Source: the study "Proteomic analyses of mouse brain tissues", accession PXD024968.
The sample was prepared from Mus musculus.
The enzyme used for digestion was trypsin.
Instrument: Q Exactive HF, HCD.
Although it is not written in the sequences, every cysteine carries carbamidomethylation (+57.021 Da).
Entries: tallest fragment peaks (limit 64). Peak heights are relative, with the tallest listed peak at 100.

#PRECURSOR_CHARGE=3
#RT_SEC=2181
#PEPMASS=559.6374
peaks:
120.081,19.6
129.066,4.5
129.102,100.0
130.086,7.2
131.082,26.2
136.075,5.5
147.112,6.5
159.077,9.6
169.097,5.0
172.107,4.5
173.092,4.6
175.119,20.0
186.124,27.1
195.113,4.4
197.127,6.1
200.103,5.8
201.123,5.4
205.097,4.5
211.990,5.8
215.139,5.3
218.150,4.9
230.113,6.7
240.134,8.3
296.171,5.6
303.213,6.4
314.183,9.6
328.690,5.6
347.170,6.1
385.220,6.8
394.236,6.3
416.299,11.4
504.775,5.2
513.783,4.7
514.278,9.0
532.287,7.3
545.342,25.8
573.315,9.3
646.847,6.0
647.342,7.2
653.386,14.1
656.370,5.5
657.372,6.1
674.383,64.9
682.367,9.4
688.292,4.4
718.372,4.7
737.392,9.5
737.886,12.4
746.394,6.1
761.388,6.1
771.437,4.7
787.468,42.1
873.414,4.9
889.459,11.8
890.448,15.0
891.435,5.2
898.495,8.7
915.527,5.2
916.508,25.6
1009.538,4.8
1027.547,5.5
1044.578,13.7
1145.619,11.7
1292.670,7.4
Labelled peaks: 147.112 y1, 674.383 y5, 787.468 y6, 394.236 y6²⁺, 916.508 y7, 1044.578 y8, 1145.619 y9, 573.315 y9²⁺, 532.287 b5, 761.388 b7, 129.102 y1-H2O, 130.086 y1-NH3, 656.370 y5-H2O, 657.372 y5-NH3, 328.690 y5-H2O²⁺, 898.495 y7-H2O, 1027.547 y8-NH3, 513.783 y8-H2O²⁺, 514.278 y8-NH3²⁺, 873.414 b8-NH3, 136.075 immonium Y
Interpretation: YPASLTQELQDRKK
Confidence in the match: 0.90
Modifications: none
Calculated mass: 1675.8893 Da
Source protein: Protein mono-ADP-ribosyltransferase PARP9 (Parp9, Q8CAS9)
Location: 653-666
Taxon: Mus musculus
Neutral mass: 1675.890 Da
Order not shown by the fragments: Y1-L5, Q10-K13